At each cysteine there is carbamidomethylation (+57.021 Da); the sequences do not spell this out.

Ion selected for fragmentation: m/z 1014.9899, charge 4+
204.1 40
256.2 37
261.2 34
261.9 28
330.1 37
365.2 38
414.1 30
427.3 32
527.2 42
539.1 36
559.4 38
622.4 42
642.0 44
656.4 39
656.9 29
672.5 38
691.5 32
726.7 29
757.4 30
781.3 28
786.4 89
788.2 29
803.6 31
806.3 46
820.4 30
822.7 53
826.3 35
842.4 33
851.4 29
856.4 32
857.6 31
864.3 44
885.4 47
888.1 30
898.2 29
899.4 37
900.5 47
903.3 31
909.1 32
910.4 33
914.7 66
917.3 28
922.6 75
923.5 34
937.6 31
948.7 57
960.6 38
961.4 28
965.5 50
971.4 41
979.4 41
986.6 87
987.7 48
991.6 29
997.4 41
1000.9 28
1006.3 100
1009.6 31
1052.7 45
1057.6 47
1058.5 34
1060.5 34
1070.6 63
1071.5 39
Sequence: (+42.01)-AAATGLEEAVAPMGALCGLVQDFVMGQQEGPADQVAADVK (tentative)
Observed mass: 4055.930 Da
Peak labels:
  256.2 b3
  414.1 b5
  527.2 b6
  656.4 b7
  856.4 b9
  1070.6 y11
  1071.5 y11 isotope

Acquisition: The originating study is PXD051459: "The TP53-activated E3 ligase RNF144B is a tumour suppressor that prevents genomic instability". The sample under study is from Mus musculus. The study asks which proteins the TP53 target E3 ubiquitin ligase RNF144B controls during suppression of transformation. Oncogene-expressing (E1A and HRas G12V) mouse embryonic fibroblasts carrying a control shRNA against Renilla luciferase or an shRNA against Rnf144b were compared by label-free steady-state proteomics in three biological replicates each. Protease for the digest: trypsin. Acquired on Orbitrap Eclipse with HCD. Fragment masses are of low resolution, good to about 0.5 m/z.